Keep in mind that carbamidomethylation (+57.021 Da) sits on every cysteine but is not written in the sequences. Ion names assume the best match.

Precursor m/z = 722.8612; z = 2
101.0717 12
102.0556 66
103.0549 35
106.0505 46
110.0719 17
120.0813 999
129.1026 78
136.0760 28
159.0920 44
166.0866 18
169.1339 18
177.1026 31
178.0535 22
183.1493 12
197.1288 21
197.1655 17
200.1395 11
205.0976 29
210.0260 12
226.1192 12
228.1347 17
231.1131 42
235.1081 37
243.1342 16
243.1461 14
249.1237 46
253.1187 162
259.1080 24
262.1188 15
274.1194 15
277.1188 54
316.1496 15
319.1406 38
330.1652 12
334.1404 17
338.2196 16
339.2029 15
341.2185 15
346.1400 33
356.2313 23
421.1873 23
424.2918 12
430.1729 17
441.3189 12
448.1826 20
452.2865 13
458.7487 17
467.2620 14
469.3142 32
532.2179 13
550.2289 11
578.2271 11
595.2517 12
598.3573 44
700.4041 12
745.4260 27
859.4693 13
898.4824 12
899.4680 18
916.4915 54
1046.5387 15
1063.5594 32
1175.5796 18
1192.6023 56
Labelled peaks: y1 (106.0505) | y2 (253.1187) | b2 (243.1461) | b3 (356.2313) | b4 (469.3142) | b5 (598.3573) | b6 (745.4260) | b7 (859.4693) | b8 (916.4915) | b8^2 (458.7487) | b9 (1063.5594) | b10 (1192.6023) | y2-18 (235.1081) | b2-17 (226.1192) | b3-18 (338.2196) | b3-17 (339.2029) | b4-17 (452.2865) | b8-18 (898.4824) | b8-17 (899.4680) | b9-17 (1046.5387) | b10-17 (1175.5796) | a4 (441.3189) | int. GF-28 (177.1026) | int. NL-28 (200.1395) | int. GF (205.0976) | int. NL (228.1347) | int. LE (243.1342) | int. EF-28 (249.1237) | int. EF-18 (259.1080) | int. FN (262.1188) | int. EF (277.1188) | int. FNG (319.1406) | int. GFE (334.1404) | int. NLL (341.2185) | int. EFNG (448.1826) | imm. E (102.0556) | imm. F (120.0813)
Matches:
- KNLLEFNGFEFS	99%
Modifications: none
Monoisotopic mass: 1443.7034 Da
Explained intensity: 78%
Stretches of unproven order: K1-N2

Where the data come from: The sample comes from Macrostomum lignano. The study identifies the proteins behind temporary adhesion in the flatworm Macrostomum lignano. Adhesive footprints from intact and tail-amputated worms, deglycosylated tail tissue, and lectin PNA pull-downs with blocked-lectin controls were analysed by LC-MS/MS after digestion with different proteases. The sample: strain: DV1; material: tail tissue; extract: deglycosylated. The digesting enzyme was Lys-N. Fragmentation by HCD; spectra measured on Q Exactive.